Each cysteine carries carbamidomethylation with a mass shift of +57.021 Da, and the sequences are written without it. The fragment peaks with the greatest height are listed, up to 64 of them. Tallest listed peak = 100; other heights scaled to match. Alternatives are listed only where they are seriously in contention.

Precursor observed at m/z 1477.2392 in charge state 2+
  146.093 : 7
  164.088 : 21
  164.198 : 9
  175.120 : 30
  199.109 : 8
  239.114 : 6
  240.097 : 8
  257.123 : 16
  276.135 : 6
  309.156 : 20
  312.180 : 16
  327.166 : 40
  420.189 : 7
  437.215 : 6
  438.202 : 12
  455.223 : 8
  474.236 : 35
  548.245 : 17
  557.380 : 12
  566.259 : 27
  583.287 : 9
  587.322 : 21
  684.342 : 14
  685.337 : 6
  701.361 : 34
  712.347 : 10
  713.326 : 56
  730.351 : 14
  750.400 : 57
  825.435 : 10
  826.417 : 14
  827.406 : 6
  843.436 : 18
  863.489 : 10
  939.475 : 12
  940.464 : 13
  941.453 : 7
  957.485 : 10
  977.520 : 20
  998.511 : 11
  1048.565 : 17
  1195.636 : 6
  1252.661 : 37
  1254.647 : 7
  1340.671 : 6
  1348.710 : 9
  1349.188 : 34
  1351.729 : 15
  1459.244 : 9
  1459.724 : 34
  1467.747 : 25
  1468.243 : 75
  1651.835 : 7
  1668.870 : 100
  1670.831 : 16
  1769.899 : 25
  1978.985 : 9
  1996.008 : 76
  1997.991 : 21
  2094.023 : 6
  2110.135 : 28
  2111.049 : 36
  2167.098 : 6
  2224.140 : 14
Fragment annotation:
ion	m/z
y1+	175.12
y2+	312.18
y6+	750.40
y7+	863.49
y8+	977.52
y9+	1048.57
y10+	1195.64
y11+	1252.66
y12+	1351.73
y15+	1668.87
y16+	1769.90
y18+	1996.01
y18++	998.51
y19+	2111.05
y20+	2224.14
y24++	1349.19
b2+	257.12
b4+	455.22
b5+	583.29
b6+	730.35
b7+	843.44
y15-NH3+	1651.84
y18-NH3+	1978.99
y19-NH3+	2094.02
y24-NH3++	1340.67
b2-H2O+	239.11
b2-NH3+	240.10
b4-H2O+	437.22
b4-NH3+	438.20
b5-NH3+	566.26
b6-H2O+	712.35
b6-NH3+	713.33
b7-H2O+	825.44
b7-NH3+	826.42
b8-H2O+	940.46
b8-NH3+	941.45
precursor-H2O++	1468.24
PT internal	199.11
QF internal	276.14
QPT-H2O internal	309.16
QPT internal	327.17
PTQF internal	474.24
PTQFI internal	587.32
Rank 1: QQPTQFIN(deam)PETPGYVGFANLPNQVHR (strong); QQPTQFINPETPGYVGFANLPNQVHR selected as M+1 (very weak)
Modifications: deamidation on N8
Calculated mass: 2952.4519 Da
Error: +4.1 ppm
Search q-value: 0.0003
Protein match: Septin-2 (SEPTIN2, Q15019)
Location: 4-29
Neutral mass: 2952.464 Da
Residues the ladder does not order: P3-T4, P9-E10, P12-Y14, P21-V24

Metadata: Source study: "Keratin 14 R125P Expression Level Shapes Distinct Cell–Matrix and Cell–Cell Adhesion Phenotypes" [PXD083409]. Sample source (organism): Homo sapiens. The sample: material: integrin adhesion complexes from keratinocytes; time: 72 h culture; extract: DTBP-crosslinked integrin adhesion complex isolation, in-gel trypsin digestion. Digest: trypsin. Instrument of acquisition: Q Exactive HF.